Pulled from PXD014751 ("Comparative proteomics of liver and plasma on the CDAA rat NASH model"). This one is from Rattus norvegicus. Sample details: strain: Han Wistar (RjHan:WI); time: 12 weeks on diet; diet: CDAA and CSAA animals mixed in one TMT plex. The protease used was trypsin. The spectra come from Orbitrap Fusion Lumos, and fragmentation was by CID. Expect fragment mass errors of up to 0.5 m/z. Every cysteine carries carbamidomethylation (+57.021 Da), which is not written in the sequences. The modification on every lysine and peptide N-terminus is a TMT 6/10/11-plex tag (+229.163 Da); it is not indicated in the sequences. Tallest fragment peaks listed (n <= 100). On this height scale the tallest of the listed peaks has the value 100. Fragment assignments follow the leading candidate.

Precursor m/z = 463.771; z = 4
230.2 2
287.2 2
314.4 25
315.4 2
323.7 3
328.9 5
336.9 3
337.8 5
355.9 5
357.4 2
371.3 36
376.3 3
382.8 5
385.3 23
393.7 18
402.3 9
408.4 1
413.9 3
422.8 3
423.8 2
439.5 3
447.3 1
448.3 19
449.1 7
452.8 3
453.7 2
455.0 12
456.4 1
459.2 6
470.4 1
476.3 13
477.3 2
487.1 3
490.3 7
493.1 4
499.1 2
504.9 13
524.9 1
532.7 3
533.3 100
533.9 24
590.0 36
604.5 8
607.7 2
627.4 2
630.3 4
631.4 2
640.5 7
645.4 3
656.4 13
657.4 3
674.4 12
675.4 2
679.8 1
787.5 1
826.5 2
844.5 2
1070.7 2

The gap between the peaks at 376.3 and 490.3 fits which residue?
gap=114.0; residue=asparagine (N); residue mass=114.0

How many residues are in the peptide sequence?
Peptide length = 12 residues.

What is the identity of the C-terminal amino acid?
Lysine (K)

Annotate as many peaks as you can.
y1	376.3
y2	490.3
y3 2+	314.4
y4 2+	382.8
y6 2+	504.9
y7 2+	533.3
y8 2+	590.0
y8 3+	393.7
y9 2+	640.5
b2	476.3
b4	674.4
b6	844.5
b6 2+	422.8
b10 3+	455.0
b4-H2O	656.4
b6-H2O 2+	413.9
b8-H2O	1070.7
a2 or y5 2+	448.3
b2 isotope	477.3
b4-H2O isotope	657.4
b4 isotope	675.4

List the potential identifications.
#1 VFPTLGIMHHNK, almost certain, 99%

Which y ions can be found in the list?
y1, y2, y3, y4, y6, y7, y8 and y9.

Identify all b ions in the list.
b2, b4, b6 and b10.

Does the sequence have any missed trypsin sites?
None were missed.

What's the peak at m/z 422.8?
The peak at m/z 422.8 belongs to b6 2+, i.e. the first 6 residues (VFPTLG), charge 2+.